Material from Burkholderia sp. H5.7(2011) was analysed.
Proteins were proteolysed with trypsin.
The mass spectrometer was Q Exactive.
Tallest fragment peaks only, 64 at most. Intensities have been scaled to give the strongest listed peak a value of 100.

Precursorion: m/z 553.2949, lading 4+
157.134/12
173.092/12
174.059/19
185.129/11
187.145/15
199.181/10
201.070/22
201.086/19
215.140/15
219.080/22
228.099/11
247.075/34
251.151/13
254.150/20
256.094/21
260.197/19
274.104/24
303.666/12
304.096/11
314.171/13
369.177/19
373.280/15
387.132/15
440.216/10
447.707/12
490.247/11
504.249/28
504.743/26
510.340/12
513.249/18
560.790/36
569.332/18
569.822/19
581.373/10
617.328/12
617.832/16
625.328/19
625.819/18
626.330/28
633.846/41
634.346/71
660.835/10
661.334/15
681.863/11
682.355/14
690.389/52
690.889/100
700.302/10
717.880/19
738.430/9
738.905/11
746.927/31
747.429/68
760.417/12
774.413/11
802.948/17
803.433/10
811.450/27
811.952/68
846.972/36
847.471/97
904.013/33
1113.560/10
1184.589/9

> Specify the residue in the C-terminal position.
It is lysine (K).

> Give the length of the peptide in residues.
Length: 20 residues.

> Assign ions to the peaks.
187.145 -> y3(2+); 219.080 -> a2; 247.075 -> b2; 256.094 -> internal DGT-18; 260.197 -> y2; 274.104 -> internal DGT; 304.096 -> b3; 314.171 -> internal LAE; 373.280 -> y3; 387.132 -> b4-18; 510.340 -> y4; 569.332 -> y10(2+); 581.373 -> y5; 625.328 -> y11-17(2+); 633.846 -> y11(2+); 681.863 -> y12-17(2+); 690.389 -> y12(2+); 700.302 -> b7-18; 746.927 -> y13(2+); 802.948 -> y14-17(2+); 811.450 -> y14(2+); 846.972 -> y15(2+)

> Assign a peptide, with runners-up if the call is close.
  MDGTLAELLEERDGVAHLLK (prob. 99%)

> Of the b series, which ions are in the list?
b2 and b3.

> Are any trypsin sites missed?
missed=1; after R12.

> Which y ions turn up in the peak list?
y2, y3, y4, y5, y10, y11, y12, y13, y14 and y15.

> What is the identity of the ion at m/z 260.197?
m/z 260.197 is y2: the last 2 residues (LK), charge 1+.